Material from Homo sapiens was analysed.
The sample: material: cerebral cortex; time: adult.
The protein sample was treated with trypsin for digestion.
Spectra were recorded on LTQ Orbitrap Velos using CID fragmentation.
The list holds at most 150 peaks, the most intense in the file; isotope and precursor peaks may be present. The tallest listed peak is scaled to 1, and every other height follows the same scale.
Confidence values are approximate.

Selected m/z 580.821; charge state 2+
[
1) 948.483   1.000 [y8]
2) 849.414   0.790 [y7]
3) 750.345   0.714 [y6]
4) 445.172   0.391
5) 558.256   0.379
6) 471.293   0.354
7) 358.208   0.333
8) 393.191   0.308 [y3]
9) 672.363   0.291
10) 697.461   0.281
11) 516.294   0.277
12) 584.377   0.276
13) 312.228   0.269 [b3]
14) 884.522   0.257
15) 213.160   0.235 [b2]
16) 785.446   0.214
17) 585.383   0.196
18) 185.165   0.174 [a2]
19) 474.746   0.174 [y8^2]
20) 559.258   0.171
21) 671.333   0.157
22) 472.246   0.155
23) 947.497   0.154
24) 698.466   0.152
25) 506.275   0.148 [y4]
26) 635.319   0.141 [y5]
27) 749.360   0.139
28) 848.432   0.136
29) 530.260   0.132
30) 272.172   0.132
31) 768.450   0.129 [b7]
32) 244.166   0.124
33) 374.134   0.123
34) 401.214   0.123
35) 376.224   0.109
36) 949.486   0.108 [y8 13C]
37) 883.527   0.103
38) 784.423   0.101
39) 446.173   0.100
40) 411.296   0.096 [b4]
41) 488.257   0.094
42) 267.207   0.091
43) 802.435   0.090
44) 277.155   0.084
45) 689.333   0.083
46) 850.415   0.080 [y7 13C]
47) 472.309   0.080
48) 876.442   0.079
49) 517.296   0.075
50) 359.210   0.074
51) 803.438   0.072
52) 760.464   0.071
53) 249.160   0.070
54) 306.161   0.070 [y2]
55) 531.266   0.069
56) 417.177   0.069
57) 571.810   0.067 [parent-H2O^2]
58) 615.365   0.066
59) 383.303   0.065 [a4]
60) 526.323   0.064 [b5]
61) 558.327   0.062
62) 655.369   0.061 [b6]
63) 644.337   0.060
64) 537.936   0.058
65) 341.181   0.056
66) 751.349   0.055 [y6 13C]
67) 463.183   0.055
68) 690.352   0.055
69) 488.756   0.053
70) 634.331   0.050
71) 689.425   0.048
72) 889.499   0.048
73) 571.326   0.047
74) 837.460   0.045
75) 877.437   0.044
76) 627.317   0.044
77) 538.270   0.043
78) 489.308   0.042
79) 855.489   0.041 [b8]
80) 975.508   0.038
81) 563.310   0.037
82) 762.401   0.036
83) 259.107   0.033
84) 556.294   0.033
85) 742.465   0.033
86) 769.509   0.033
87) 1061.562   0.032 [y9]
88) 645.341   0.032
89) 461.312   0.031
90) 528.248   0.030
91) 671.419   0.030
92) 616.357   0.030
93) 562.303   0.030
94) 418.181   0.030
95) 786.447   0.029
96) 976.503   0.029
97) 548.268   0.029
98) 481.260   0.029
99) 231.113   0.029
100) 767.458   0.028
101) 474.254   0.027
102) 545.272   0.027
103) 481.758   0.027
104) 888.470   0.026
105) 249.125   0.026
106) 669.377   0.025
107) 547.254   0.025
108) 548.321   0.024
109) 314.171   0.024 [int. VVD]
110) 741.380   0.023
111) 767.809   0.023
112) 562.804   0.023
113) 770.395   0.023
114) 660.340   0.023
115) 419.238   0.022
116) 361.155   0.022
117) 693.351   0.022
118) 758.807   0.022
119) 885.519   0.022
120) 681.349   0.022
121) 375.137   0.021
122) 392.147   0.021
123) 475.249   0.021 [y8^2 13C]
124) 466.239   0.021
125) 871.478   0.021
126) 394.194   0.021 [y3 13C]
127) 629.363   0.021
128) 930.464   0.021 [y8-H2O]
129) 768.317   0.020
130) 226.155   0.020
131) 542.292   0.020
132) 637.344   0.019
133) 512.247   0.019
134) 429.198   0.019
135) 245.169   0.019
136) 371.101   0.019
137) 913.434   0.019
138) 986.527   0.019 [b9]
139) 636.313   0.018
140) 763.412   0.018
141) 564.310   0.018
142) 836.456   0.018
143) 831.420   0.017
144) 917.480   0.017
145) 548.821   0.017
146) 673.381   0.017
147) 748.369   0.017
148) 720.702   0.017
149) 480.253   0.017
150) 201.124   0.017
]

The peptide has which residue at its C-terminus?
Arginine (R)

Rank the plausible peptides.
VLVVDQ[Deamidated]LSMR (almost certain)

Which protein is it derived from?
Syntaxin-binding protein 1 (STXBP1, P61764), residues 30 to 39.